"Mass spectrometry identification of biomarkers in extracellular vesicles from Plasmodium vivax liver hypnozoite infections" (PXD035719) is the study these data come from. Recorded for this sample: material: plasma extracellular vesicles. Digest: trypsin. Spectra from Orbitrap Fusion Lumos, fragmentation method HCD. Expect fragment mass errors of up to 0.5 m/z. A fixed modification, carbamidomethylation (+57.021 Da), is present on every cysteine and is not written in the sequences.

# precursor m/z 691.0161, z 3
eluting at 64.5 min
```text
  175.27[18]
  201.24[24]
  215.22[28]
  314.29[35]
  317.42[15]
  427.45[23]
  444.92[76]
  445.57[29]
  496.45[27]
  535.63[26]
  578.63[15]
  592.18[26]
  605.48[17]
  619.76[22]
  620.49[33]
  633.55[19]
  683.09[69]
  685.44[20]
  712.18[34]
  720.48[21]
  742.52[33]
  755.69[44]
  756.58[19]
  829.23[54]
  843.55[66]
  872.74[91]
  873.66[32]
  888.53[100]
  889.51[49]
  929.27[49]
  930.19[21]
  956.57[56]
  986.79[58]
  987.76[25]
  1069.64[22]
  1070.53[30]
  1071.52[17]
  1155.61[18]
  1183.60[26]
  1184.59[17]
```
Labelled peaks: nothing assigned
Possible peptides: unassigned